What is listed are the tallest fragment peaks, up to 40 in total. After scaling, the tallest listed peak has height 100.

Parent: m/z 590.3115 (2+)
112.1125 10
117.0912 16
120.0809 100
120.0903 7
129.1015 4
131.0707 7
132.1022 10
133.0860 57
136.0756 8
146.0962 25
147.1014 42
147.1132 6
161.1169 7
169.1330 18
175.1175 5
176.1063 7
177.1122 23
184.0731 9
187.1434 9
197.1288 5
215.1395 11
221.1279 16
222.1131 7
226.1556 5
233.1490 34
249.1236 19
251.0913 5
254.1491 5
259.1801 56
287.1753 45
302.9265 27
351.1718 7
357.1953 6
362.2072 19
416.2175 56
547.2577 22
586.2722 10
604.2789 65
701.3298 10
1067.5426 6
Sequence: [Delta:H(2)C(2)]-IFEMGPVFTL
P(correct): 90%
Theoretical neutral mass: 1178.6046 Da
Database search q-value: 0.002
Organism: Homo sapiens
Precursor neutral mass: 1178.608 Da
Residues whose order the peaks leave open: I1-F2, V7-F8
Annotation: 120.08 imm(F), 604.28 b(5), 416.22 b(3), 259.18 a(2), 287.18 b(2), 233.15 y(2), 547.26 b(4), 362.21 y(3)-H2O, 249.12 internal-FT, 169.13 internal-PV-CO, 221.13 internal-FT-CO, 215.14 y(2)-H2O, 586.27 b(5)-H2O, 132.10 y(1), 701.33 b(6), 112.11 a(1), 197.13 internal-PV, 254.15 internal-GPV

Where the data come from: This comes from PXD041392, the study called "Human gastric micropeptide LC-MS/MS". Sample source (organism): Homo sapiens. Experimental condition: extract: 3-10 kDa ultrafiltration fraction. The protease here was trypsin. Fragmentation: HCD; instrument: Orbitrap Fusion Lumos.